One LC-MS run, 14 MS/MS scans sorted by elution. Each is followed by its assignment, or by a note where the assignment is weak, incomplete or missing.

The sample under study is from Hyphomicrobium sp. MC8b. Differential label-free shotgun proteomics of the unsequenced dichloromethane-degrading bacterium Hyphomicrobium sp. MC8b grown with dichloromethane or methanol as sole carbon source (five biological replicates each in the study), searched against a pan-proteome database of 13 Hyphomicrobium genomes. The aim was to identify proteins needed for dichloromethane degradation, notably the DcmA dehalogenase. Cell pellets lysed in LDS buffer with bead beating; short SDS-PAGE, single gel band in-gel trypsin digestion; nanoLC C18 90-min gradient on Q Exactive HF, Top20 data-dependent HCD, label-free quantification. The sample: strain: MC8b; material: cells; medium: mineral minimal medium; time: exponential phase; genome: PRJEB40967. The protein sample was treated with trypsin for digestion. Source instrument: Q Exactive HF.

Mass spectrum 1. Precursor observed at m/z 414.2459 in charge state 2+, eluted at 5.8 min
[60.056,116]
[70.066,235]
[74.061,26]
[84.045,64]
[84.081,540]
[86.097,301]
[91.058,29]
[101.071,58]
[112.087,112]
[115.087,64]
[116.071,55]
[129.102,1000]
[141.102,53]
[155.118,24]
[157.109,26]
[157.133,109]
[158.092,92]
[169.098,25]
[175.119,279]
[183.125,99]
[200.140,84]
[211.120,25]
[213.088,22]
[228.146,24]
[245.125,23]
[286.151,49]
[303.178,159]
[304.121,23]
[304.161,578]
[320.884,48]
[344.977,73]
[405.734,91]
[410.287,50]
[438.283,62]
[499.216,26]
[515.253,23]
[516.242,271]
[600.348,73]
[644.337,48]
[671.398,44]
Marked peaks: 175.12 -> y1 +R, 600.35 -> y5, 228.15 -> b2 +RA, 438.28 -> b4 +PL, 157.11 -> y1-H2O, 158.09 -> y1-NH3, 245.13 -> y2-NH3, 211.12 -> b2-NH3, 410.29 -> a4, 405.73 -> p-NH3 2+, 70.07 -> imm(P), 84.05 -> imm(Q-NH3), 86.10 -> imm(L/I), 101.07 -> imm(Q), 112.09 -> imm(R-NH3)
Shortlist:
1. RAPLQSR (prob. 15%)
2. RAPIQSR (prob. 15%)

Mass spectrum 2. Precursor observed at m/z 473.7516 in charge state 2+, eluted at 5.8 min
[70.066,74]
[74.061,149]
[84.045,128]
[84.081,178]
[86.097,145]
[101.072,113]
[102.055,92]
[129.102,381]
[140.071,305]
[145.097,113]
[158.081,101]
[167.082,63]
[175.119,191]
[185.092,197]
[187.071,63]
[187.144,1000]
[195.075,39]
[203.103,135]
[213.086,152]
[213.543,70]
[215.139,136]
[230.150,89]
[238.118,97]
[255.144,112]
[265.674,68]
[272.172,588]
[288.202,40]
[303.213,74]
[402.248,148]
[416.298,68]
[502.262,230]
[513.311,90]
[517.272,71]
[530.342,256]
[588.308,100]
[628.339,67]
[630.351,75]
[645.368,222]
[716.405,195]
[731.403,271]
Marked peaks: 303.21 -> y2 +RK, 416.30 -> y3 +L, 530.34 -> y4 +N, 265.67 -> y4 2+, 645.37 -> y5 +D, 716.41 -> y6 +A, 129.10 -> y1-H2O, 513.31 -> y4-NH3, 628.34 -> y5-NH3, 213.09 -> b2-H2O, 102.06 -> a1, 203.10 -> a2, 74.06 -> imm(T), 84.05 -> imm(E-H2O), 84.08 -> imm(K-NH3), 86.10 -> imm(L/I)
Shortlist:
1. ETADNLRK (prob. 95%)
Modifications: none | Theoretical neutral mass: 945.4880 Da | Mass error: +0.7 ppm

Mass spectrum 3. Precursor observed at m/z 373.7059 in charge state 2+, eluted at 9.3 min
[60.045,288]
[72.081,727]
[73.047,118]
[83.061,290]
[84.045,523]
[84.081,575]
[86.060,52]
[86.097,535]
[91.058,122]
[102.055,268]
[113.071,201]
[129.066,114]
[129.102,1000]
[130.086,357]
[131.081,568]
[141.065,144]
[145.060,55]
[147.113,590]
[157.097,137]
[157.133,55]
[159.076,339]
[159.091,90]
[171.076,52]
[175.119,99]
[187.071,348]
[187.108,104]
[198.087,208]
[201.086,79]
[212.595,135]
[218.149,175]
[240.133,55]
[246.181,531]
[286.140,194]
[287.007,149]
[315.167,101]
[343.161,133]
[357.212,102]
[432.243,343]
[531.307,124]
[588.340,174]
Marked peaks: 147.11 -> y1 +K, 246.18 -> y2 +V, 432.24 -> y4 +GE, 531.31 -> y5 +V, 588.34 -> y6 +G, 159.08 -> b2 +AS, 315.17 -> b4 +GV, 129.10 -> y1-H2O, 130.09 -> y1-NH3, 357.21 -> y3-H2O, 141.07 -> b2-H2O, 198.09 -> b3-H2O, 131.08 -> a2, 145.06 -> internal SG, 157.10 -> internal GV, 187.07 -> internal GE, 286.14 -> internal VGE, 343.16 -> internal GVGE, 60.05 -> imm(S), 72.08 -> imm(V), 84.05 -> imm(E-H2O), 84.08 -> imm(K-NH3), 102.06 -> imm(E)
Shortlist:
1. ASGVGEVK (prob. 90%)
Modifications: none | Theoretical neutral mass: 745.3970 Da | Mass error: +0.3 ppm

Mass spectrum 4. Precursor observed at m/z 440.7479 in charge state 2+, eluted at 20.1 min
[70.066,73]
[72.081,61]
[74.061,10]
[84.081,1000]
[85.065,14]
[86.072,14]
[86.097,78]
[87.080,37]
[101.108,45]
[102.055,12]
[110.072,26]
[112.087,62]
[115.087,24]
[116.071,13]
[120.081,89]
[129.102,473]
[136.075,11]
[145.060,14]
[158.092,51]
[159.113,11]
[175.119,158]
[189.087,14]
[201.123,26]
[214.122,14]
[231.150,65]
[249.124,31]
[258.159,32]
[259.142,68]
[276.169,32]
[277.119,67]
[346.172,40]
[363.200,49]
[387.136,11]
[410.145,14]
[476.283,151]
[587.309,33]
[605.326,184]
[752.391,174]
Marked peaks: 175.12 -> y1 +R, 276.17 -> y2 +T, 752.39 -> y6, 605.33 -> b5, 158.09 -> y1-NH3, 258.16 -> y2-H2O, 259.14 -> y2-NH3, 587.31 -> b5-H2O, 101.11 -> a1, 74.06 -> imm(T), 84.08 -> imm(K-NH3), 86.10 -> imm(L/I), 102.06 -> imm(E), 112.09 -> imm(R-NH3), 120.08 -> imm(F)
Shortlist:
1. KLSEFTR (prob. 40%)

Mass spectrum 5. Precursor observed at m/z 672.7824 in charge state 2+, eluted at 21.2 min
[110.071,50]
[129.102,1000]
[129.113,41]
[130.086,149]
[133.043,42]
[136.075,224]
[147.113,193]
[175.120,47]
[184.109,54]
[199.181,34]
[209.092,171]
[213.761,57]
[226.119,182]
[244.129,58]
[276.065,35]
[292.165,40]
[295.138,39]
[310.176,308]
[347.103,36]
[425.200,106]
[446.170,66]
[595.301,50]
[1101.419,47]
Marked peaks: 147.11 -> y1 +K, 310.18 -> y2 +Y, 425.20 -> y3 +D, 595.30 -> y5 +GL, 1101.42 -> y9, 244.13 -> b2 +DK, 129.10 -> y1-H2O, 130.09 -> y1-NH3, 292.17 -> y2-H2O, 226.12 -> b2-H2O, 276.07 -> internal C[Carbamidomethyl]D, 347.10 -> internal C[Carbamidomethyl]DA, 446.17 -> internal C[Carbamidomethyl]GLD, 133.04 -> imm(C(cam)), 136.08 -> imm(Y)
Shortlist:
1. DKC[Carbamidomethyl]DAC[Carbamidomethyl]GLDYK (prob. 95%)
Modifications: carbamidomethylation on C3 and carbamidomethylation on C6 | Theoretical neutral mass: 1343.5486 Da | Mass error: +1.2 ppm

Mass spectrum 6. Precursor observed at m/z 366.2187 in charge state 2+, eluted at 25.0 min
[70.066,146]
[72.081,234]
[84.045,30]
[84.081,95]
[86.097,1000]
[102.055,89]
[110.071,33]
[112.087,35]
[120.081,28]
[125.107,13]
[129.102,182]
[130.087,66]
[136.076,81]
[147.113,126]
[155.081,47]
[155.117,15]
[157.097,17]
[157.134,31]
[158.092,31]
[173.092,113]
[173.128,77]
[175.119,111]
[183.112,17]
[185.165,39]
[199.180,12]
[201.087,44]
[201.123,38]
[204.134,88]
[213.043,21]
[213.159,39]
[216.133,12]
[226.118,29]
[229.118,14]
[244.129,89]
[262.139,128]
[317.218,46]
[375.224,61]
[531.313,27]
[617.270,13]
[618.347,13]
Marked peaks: 147.11 -> y1 +K, 262.14 -> y2 +D, 375.22 -> y3 +L, 531.31 -> y5 +GV, 618.35 -> y6 +S, 201.12 -> b2 +LS, 129.10 -> y1-H2O, 130.09 -> y1-NH3, 244.13 -> y2-H2O, 183.11 -> b2-H2O, 173.13 -> a2, 157.10 -> internal GV, 185.17 -> internal VL-CO, 213.16 -> internal VL, 229.12 -> internal LD, 72.08 -> imm(V), 84.08 -> imm(K-NH3), 86.10 -> imm(L/I)
Shortlist:
1. LSGVLDK (prob. 80%)

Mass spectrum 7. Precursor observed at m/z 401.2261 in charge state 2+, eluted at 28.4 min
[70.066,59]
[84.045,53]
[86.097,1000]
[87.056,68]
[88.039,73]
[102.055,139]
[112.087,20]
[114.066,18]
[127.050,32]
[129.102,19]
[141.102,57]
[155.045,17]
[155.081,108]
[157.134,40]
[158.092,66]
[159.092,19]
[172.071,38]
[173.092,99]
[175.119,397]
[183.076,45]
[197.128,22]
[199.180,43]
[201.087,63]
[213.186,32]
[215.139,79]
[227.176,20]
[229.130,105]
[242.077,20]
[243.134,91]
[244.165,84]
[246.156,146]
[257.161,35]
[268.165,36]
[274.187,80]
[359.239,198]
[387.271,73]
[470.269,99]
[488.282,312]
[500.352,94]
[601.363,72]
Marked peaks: 175.12 -> y1 +R, 246.16 -> y2 +A, 359.24 -> y3 +I, 488.28 -> y4 +E, 601.36 -> y5 +I, 201.09 -> b2 +EA, 158.09 -> y1-NH3, 229.13 -> y2-NH3, 470.27 -> y4-H2O, 183.08 -> b2-H2O, 102.06 -> a1, 173.09 -> a2, 215.14 -> internal IE-CO, 243.13 -> internal IE, 84.05 -> imm(E-H2O), 86.10 -> imm(L/I), 112.09 -> imm(R-NH3)
Shortlist:
1. EAIEIAR (prob. 85%)
Modifications: none | Theoretical neutral mass: 800.4392 Da | Mass error: -2.0 ppm

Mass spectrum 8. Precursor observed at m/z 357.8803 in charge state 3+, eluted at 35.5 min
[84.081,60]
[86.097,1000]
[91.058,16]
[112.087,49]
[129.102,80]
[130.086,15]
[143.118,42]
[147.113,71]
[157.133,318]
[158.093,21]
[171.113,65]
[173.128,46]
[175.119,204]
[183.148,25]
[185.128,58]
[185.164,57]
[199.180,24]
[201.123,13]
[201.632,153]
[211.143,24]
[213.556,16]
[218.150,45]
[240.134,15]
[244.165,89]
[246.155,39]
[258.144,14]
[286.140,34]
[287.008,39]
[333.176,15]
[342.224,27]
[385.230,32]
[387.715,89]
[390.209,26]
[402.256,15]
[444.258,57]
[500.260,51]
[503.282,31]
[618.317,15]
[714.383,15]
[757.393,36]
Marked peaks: 175.12 -> y1 +R, 402.26 -> y3 +AR, 201.63 -> y3 2+, 387.72 -> y7 2+, 444.26 -> y8 2+ +L, 185.13 -> b2 +AL, 158.09 -> y1-NH3, 385.23 -> y3-NH3, 500.26 -> y4-NH3, 757.39 -> y7-NH3, 157.13 -> a2, 143.12 -> internal LG-CO, 171.11 -> internal LG, 173.13 -> internal SL-CO, 201.12 -> internal SL, 240.13 -> internal LGS-H2O, 258.14 -> internal LGS, 86.10 -> imm(L/I), 112.09 -> imm(R-NH3)
Shortlist:
1. ALLGSLDARR (prob. 65%)

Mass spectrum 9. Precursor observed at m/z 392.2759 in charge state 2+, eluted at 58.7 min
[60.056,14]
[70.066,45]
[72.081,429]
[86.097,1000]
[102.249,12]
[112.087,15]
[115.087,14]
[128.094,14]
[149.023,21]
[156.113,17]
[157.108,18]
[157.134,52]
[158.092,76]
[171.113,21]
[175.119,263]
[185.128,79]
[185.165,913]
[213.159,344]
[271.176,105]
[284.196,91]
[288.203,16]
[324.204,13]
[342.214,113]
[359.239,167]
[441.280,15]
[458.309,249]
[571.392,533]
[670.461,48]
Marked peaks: 175.12 -> y1 +R, 288.20 -> y2 +L, 359.24 -> y3 +A, 571.39 -> y5 +VL, 670.46 -> y6 +V, 213.16 -> b2 +IV, 157.11 -> y1-H2O, 158.09 -> y1-NH3, 271.18 -> y2-NH3, 342.21 -> y3-NH3, 185.17 -> a2, 157.13 -> internal LA-CO, 185.13 -> internal LA, 284.20 -> internal VLA, 72.08 -> imm(V), 86.10 -> imm(L/I), 112.09 -> imm(R-NH3)
Shortlist:
1. IVVLALR (prob. 70%)
2. IVLVALR (prob. 20%)

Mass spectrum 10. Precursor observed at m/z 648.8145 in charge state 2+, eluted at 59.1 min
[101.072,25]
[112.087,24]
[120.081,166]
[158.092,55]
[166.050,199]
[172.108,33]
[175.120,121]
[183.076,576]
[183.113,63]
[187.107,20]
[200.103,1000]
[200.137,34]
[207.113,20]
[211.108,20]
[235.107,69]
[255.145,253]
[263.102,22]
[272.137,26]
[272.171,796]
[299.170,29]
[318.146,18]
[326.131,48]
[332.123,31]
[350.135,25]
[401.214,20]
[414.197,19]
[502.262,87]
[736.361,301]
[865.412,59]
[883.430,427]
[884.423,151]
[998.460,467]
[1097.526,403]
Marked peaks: -
Shortlist: not identified

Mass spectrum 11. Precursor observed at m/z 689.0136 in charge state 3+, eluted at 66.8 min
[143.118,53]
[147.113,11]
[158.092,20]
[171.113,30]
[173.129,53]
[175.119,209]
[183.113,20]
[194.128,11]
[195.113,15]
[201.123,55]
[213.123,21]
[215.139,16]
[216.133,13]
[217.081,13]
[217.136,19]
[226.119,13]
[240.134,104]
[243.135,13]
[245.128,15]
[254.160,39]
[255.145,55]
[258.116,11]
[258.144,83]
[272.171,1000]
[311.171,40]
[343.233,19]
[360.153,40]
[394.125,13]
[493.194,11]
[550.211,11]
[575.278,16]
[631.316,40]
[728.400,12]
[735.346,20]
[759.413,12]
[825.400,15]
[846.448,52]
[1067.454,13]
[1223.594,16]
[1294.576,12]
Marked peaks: 175.12 -> y1 +R, 272.17 -> y2 +P, 631.32 -> y5 +PFD, 759.41 -> y6 +K, 846.45 -> y7 +S, 1223.59 -> y10 +DYV, 201.12 -> b2 +IS, 258.14 -> b3 +G, 158.09 -> y1-NH3, 254.16 -> y2-H2O, 255.15 -> y2-NH3, 183.11 -> b2-H2O, 240.13 -> b3-H2O, 173.13 -> a2, 143.12 -> internal GL-CO, 171.11 -> internal GL, 215.14 -> internal LE-CO, 216.13 -> internal SK, 243.14 -> internal LE, 245.13 -> internal PF, 360.15 -> internal PFD, 394.13 -> internal DDY, 493.19 -> internal VDDY
Shortlist:
1. ISGLEAGVDDYVSKPFDPR (prob. 90%)
Modifications: none | Theoretical neutral mass: 2064.0164 Da | Mass error: +1.3 ppm

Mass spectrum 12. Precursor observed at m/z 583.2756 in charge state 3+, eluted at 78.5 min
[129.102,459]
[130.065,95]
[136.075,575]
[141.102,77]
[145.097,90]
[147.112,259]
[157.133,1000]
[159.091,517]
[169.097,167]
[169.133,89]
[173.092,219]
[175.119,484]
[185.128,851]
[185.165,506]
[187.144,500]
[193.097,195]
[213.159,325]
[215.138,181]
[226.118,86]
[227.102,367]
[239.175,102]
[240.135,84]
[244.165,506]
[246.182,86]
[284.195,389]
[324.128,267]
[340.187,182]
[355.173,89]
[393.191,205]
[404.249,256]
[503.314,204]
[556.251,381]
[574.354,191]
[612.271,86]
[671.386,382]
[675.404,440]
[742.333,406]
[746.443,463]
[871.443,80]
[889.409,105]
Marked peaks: 175.12 -> y1 +R, 393.19 -> y3 +SM, 556.25 -> y4 +Y, 742.33 -> y5 +W, 889.41 -> y6 +F, 215.14 -> b2 +TL, 187.14 -> a2, 136.08 -> imm(Y), 159.09 -> imm(W)
Shortlist:
1. TLSGQTAEAFWYSMR (prob. 90%)
Modifications: none | Theoretical neutral mass: 1746.8036 Da | Mass error: +0.8 ppm

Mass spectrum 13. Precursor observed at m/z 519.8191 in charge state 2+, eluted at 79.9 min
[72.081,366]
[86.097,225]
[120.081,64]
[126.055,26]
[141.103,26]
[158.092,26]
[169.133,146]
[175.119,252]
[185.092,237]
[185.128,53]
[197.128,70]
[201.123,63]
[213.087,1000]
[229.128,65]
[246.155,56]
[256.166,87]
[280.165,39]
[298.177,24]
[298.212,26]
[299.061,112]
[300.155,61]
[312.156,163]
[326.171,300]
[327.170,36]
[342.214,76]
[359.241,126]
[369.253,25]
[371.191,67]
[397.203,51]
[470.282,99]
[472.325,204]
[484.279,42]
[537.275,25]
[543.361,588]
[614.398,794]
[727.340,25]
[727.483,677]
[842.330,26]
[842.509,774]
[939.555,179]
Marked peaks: -
Shortlist: not identified

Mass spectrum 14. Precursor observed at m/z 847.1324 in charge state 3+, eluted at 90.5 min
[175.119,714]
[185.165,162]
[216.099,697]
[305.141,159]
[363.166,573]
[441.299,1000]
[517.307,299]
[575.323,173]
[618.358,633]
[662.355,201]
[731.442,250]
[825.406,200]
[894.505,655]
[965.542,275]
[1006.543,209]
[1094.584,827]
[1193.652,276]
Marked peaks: -
Shortlist: unidentified